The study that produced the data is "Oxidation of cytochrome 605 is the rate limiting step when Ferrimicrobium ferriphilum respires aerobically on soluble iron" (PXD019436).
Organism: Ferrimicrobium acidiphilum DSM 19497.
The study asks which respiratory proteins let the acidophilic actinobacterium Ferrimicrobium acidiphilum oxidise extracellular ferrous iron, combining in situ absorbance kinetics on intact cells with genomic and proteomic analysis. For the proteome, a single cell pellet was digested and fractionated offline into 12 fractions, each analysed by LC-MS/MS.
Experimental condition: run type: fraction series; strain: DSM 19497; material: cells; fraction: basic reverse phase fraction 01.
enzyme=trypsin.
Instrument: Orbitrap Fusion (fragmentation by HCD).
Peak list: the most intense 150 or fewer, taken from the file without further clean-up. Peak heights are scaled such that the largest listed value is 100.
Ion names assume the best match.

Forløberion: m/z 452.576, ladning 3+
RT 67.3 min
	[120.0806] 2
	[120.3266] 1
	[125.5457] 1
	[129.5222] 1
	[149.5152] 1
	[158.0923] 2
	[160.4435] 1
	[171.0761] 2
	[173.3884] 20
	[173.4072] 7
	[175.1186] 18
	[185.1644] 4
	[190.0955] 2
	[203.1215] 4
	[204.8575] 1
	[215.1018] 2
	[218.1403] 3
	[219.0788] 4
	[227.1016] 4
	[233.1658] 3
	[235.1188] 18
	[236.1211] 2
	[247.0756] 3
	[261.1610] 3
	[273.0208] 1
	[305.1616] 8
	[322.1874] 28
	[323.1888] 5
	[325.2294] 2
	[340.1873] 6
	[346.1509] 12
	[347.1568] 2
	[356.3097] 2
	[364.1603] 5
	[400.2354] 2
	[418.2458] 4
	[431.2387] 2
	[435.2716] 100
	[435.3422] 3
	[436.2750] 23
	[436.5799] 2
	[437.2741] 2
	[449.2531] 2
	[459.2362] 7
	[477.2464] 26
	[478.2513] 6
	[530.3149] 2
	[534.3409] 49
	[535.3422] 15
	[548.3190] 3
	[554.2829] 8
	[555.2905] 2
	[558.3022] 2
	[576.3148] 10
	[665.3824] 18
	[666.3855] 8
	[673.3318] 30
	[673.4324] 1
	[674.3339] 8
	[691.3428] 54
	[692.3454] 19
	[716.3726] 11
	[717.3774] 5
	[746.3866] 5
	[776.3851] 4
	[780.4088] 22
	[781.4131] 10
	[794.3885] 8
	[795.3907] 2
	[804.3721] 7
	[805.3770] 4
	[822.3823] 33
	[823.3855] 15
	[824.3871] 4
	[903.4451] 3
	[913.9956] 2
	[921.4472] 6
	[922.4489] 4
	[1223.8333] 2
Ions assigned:
175.1186	y1
322.1874	y2
435.2716	y3
218.1403	y3^2
534.3409	y4
665.3824	y5
780.4088	y6
235.1188	b2
364.1603	b3
477.2464	b4
576.3148	b5
691.3428	b6
822.3823	b7
921.4472	b8
158.0923	y1-NH3
305.1616	y2-NH3
418.2458	y3-NH3
431.2387	y7-H2O^2
346.1509	b3-H2O
459.2362	b4-H2O
558.3022	b5-H2O
673.3318	b6-H2O
804.3721	b7-H2O
903.4451	b8-H2O
449.2531	a4
548.3190	a5
794.3885	a7
215.1018	internal-VD
219.0788	internal-DM-CO
227.1016	internal-PE
233.1658	internal-IF-CO
247.0756	internal-DM
261.1610	internal-IF
340.1873	internal-PEL
554.2829	internal-PELVD
120.0806	immonium F
236.1211	b2 iso1
323.1888	y2 iso1
347.1568	b3-H2O iso1
436.2750	y3 iso1
437.2741	y3 iso2
478.2513	b4 iso1
535.3422	y4 iso1
555.2905	internal-PELVD iso1
666.3855	y5 iso1
674.3339	b6-H2O iso1
692.3454	b6 iso1
781.4131	y6 iso1
795.3907	a7 iso1
805.3770	b7-H2O iso1
823.3855	b7 iso1
824.3871	b7 iso2
922.4489	b8 iso1
Best hit: HPELVDMVIFR (confidence 99%)
Chemical formula: C62H98N16O16S
Share of listed intensity explained: 88%
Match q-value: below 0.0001
Organism: Ferrimicrobium acidiphilum
Neutral mass: 1354.706 Da
Order not fixed by the main ion series: H1-P2